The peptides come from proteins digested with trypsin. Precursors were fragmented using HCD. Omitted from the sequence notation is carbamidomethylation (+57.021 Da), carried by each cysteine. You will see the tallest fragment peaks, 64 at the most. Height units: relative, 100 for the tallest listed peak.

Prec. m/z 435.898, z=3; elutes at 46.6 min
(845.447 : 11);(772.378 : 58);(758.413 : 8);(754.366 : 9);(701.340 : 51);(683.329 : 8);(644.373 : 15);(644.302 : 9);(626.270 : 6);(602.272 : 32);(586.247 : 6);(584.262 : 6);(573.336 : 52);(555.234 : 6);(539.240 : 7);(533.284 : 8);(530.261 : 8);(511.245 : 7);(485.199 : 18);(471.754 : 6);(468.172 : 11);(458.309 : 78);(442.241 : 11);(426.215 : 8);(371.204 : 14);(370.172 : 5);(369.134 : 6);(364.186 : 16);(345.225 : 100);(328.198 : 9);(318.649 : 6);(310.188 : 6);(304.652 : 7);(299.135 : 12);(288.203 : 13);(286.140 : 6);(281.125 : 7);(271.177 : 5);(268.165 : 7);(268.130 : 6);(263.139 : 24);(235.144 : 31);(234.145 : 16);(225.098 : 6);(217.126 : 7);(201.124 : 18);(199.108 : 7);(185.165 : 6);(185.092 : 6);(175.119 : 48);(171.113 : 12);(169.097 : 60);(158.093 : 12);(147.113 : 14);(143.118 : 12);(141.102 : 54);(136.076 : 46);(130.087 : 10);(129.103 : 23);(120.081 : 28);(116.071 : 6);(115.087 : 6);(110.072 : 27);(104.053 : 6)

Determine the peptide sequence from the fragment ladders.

The precursor, m/z 435.898 with charge state 3+, has neutral mass 1304.672 Da.

Here is the y series, read from the C-terminus and starting from water plus a proton (19.018):
y1 175.119: +156.101 = R
y2 288.203: +113.084 = L/I
y3 345.225: +57.022 = G
y4 458.309: +113.084 = L/I
y5 573.336: +115.027 = D
y6 644.373: +71.037 = A
y7 758.413: +114.040 = N
y8 845.447: +87.034 = S
Subtracting the last y ion from MH+: 460.23 = a stretch that the mass alone does not identify

b ions in order from the N-terminus, measured from a proton (1.007):
b2 263.139: +262.132 = a gap consistent with V + Y
b3 364.186: +101.047 = T

Between the cleavages of b 364.186 and y 845.447, by the precursor mass: 97.05 = P

So far the sequence reads <262.132>TPSNADLGLR, with masses in place of the unread parts. Each L may be isoleucine.

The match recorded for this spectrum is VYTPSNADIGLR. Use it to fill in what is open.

262.132 Da is VY, whose residues add up to 262.132.
Its calculated mass is 1304.672 Da, and the precursor gives 1304.672.

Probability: 0.99
Assignments:
136.076 → imm. Y
143.118 → int IG-CO
158.093 → y1-NH3
171.113 → int IG
175.119 → y1
185.092 → int PS
199.108 → int TP
235.144 → a2
263.139 → b2
268.130 → int TPS-H2O
271.177 → y2-NH3
281.125 → int PSN-H2O
286.140 → int TPS
288.203 → y2
299.135 → int PSN
328.198 → y3-NH3
345.225 → y3
364.186 → b3
370.172 → int PSNA
458.309 → y4
471.754 → y9(2+)
485.199 → int PSNAD
530.261 → b5-H2O
573.336 → y5
644.302 → b6-H2O
644.373 → y6
758.413 → y7
845.447 → y8